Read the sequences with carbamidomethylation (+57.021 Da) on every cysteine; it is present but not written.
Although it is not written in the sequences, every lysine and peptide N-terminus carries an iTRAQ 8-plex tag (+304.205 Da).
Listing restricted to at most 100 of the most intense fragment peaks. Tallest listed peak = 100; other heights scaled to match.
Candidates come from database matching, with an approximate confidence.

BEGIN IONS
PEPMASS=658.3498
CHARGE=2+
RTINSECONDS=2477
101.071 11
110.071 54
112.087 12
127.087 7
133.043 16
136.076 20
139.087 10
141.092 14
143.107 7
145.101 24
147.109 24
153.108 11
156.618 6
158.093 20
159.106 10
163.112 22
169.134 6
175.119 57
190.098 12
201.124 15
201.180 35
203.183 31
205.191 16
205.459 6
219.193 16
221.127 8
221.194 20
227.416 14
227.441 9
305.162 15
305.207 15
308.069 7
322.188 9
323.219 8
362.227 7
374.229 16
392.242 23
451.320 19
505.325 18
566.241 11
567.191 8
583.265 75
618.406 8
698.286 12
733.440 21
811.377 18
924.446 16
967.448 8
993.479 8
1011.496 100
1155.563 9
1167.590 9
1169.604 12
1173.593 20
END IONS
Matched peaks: 175.119: y1, 322.188: y2, 583.265: y4, 698.286: y5, 811.377: y6, 924.446: y7, 392.242: b1, 505.325: b2, 618.406: b3, 733.440: b4, 158.093: y1-NH3, 305.162: y2-NH3, 566.241: y4-NH3, 112.087: immonium R-NH3, 133.043: immonium C(cam)
Likeliest peptide: SLLDCTFR
ID confidence: 0.99
PTMs: only the fixed ones | Calculated mass: 1314.6909 Da | Precursor mass error: -4.4 ppm | Share of listed intensity explained: 34% | Bond coverage: 6 of 7 | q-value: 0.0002 | Measured neutral mass: 1314.685 Da | Order taken from the database: C5-T6

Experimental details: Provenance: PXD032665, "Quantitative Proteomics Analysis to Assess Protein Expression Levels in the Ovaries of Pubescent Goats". The sample was prepared from Capra hircus. The sample: strain: Anhui white goat; material: ovary; itraq mix: prepubertal and pubertal ovaries. Peptides were produced with trypsin as the protease. What were the spectra measured on? Q Exactive HF.